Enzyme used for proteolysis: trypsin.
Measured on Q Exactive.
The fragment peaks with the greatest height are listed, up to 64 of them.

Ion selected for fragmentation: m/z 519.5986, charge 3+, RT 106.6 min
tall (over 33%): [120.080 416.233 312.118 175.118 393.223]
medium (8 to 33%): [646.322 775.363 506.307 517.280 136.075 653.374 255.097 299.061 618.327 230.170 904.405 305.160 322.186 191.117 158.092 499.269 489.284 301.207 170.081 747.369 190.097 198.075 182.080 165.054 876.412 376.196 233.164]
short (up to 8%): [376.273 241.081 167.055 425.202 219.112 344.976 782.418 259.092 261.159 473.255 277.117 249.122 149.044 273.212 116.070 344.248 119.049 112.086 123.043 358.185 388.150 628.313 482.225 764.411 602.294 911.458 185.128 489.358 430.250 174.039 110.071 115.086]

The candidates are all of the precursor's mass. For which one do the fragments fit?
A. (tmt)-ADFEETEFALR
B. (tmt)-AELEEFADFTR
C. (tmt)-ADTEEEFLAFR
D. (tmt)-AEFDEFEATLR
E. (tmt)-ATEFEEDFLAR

C
Count the b and y ions that match: 4 for A, 3 for B, 13 for C, 3 for D and 3 for E.

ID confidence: near certain, 99%
Identified fragments: imm. F at 120.080, b2 at 416.233, y1 at 175.118, y3 at 393.223, b4 at 646.322, b5 at 775.363, y4 at 506.307, b3 at 517.280, y5 at 653.374, a4 at 618.327, intact tag at 230.170, b6 at 904.405, y2-NH3 at 305.160, y2 at 322.186, int(AF-CO) at 191.117, y1-NH3 at 158.092, b3-H2O at 499.269, a3 at 489.284, b1 at 301.207, a5 at 747.369, a6 at 876.412, y3-NH3 at 376.196, int(FL-CO) at 233.164, int(EE-H2O) at 241.081, int(AF) at 219.112, y6 at 782.418, int(EE) at 259.092, int(FL) at 261.159, int(EF) at 277.117, int(EF-CO) at 249.122, a1 at 273.212, imm. R-NH3 at 112.086, b4-H2O at 628.313, y6-H2O at 764.411, y7 at 911.458, int(LA) at 185.128